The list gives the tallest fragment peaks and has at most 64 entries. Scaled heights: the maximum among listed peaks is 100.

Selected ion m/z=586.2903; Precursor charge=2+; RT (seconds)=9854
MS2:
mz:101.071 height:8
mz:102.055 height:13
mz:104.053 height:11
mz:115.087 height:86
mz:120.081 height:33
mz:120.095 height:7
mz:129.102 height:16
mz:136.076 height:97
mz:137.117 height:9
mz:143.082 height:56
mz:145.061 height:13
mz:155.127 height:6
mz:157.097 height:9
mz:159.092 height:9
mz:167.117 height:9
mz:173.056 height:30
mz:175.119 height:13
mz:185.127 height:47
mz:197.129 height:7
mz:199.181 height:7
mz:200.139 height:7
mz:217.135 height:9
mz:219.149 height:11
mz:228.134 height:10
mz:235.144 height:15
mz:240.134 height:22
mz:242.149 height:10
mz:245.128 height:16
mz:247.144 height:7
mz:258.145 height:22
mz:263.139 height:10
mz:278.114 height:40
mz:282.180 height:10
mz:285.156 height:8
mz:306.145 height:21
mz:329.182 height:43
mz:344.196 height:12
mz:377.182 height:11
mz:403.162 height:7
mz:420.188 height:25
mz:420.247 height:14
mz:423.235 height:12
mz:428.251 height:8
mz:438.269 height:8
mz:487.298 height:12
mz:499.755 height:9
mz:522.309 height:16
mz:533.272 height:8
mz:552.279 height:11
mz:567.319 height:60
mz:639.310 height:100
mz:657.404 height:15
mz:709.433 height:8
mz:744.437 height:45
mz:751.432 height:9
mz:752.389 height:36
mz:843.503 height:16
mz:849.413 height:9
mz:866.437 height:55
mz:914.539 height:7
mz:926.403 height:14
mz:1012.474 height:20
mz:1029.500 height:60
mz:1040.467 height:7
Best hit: [Carbamyl]-VYNISEFTR
Certainty: 99%
Molecular formula: C52H78N14O17
Calculated monoisotopic mass: 1170.5669 Da
Mass error: -0.8 ppm
Bond coverage: 7 of 8
Marked peaks: immonium E at 102.06, a1 at 115.09, immonium F at 120.08, immonium Y at 136.08, b1 at 143.08, y1 at 175.12, internal NI-CO at 200.14, internal NI at 228.13, internal YN at 278.11, b2 at 306.15, b3-NH3 at 403.16, b3 at 420.19, y3 at 423.24, b4 at 533.27, y4 at 552.28, y5 at 639.31, y6 at 752.39, y7-NH3 at 849.41, y7 at 866.44, y8-NH3 at 1012.47, y8 at 1029.50

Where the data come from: Sampled organism(s): Homo sapiens. enzyme=trypsin. Fragment ions were generated by HCD.